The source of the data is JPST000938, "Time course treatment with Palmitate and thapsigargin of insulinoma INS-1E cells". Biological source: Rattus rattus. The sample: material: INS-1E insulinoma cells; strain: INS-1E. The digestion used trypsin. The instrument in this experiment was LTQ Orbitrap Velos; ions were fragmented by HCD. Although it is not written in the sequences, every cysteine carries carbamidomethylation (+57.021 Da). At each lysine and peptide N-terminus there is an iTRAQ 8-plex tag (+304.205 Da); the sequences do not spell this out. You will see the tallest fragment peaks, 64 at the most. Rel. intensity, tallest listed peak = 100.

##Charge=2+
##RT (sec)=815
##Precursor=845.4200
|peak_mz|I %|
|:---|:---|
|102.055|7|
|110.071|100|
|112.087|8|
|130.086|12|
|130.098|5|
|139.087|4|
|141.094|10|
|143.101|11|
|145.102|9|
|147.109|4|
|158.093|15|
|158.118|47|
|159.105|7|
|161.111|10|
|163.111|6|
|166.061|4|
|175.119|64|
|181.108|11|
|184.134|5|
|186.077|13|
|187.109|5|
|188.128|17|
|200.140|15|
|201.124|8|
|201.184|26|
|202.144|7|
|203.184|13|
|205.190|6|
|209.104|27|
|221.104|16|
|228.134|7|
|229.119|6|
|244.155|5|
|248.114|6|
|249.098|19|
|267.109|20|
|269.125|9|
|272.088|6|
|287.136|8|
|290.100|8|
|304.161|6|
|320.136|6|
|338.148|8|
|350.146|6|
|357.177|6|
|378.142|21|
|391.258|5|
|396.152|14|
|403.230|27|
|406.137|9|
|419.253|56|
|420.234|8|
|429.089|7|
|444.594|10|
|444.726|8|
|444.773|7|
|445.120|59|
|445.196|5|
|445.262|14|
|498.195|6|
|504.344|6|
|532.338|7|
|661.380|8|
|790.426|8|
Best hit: NIEEHASSDVER (prob. 99%)
Chemical formula: C62[13C]7H112N21[15N]O27
Calculated monoisotopic mass: 1688.8272 Da
Precursor error: -1.1 ppm
Explained intensity: 42%
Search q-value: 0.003
Source protein: Ras-related protein Rab-8B (Rab8b, P70550)
Residues: 105-116
Residues whose order the peaks leave open: H5-D9
Peak identities:
  110.071 immonium H
  175.119 y1
  419.253 b1
  403.230 y3
  378.142 internal-EEH-H2O
  158.093 y1-NH3
  396.152 internal-EEH
  661.380 b3
  290.100 internal-SSD
  287.136 y2-NH3
  112.087 immonium R-NH3
  790.426 b4
  338.148 y6-NH3(2+)
  102.055 immonium E
  532.338 b2
  272.088 internal-SSD-H2O
  304.161 y2
  504.344 a2
  391.258 a1